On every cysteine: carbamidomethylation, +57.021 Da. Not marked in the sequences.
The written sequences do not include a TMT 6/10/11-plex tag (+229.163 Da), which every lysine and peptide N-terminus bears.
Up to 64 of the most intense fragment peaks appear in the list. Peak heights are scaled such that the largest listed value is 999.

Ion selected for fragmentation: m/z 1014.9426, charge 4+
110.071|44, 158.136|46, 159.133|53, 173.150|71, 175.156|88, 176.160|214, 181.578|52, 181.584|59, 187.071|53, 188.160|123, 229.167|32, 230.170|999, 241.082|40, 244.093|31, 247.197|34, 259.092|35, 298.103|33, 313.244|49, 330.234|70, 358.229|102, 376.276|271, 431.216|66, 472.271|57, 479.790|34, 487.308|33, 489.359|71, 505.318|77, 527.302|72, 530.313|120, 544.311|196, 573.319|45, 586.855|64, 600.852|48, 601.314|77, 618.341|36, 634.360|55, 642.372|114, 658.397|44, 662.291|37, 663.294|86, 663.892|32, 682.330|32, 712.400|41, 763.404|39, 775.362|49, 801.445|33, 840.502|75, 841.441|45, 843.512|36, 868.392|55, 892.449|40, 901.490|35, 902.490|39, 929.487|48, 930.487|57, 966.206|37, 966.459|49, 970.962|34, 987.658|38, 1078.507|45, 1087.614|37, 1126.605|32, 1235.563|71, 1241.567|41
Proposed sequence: QNEKEIT(ph)AS(ph)EEEEGEGEGEREGEEEEEK
Est. probability: 0.99
Runners-up: none
Modified residues: phosphorylation on T7 and phosphorylation on S9; Precursor mass error: -2.2 ppm; Matched intensity: 51%; Backbone bonds with an ion: 15 of 27; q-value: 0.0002; From protein: Heat shock protein 90 (PF3D7_0708400, Q8IC05); Location: 212-239; Neutral mass: 4055.741 Da; Residues the ladder does not order: T7-E15, G16-E17, G18-E19, R20-E21, G22-E23
Annotated peaks:
110.071|44 "?", 158.136|46 "?", 159.133|53 "?", 173.150|71 "?", 175.156|88 "?", 176.160|214 "?", 181.578|52 "?", 181.584|59 "?", 187.071|53 "?", 188.160|123 "?", 229.167|32 "?", 230.170|999 "whole tag", 241.082|40 "?", 244.093|31 "internal GEG", 247.197|34 "?", 259.092|35 "?", 298.103|33 "?", 313.244|49 "?", 330.234|70 "a1", 358.229|102 "b1", 376.276|271 "y1", 431.216|66 "?", 472.271|57 "b2", 479.790|34 "b4^2", 487.308|33 "y2-H2O", 489.359|71 "?", 505.318|77 "y2", 527.302|72 "?", 530.313|120 "?", 544.311|196 "b5^2", 573.319|45 "a3", 586.855|64 "?", 600.852|48 "b6^2", 601.314|77 "b3", 618.341|36 "?", 634.360|55 "y3", 642.372|114 "b7-H3PO4^2", 658.397|44 "?", 662.291|37 "?", 663.294|86 "?", 663.892|32 "?", 682.330|32 "y9^2", 712.400|41 "?", 763.404|39 "y4", 775.362|49 "y11^2", 801.445|33 "?", 840.502|75 "?", 841.441|45 "?", 843.512|36 "?", 868.392|55 "y13^2", 892.449|40 "y5", 901.490|35 "?", 902.490|39 "?", 929.487|48 "?", 930.487|57 "?", 966.206|37 "?", 966.459|49 "?", 970.962|34 "?", 987.658|38 "?", 1078.507|45 "y7", 1087.614|37 "b5", 1126.605|32 "?", 1235.563|71 "?", 1241.567|41 "?"

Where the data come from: Species sampled: Plasmodium falciparum 3D7. Sample conditions: strain: 3D7 DiCre PP7-HA:loxP; material: schizonts (saponin-lysed parasite pellet); medium: RPMI 1640 with Albumax II in human erythrocytes; extract: SMOAC phosphopeptide enrichment, basic reversed-phase fractionation; tmt channels: vehicle (DMSO) vs rapamycin-induced PP7 disruption, 5 each; fraction: fraction 4. Protease for the digest: trypsin. The instrument in this experiment was Orbitrap Eclipse; ions were fragmented by HCD.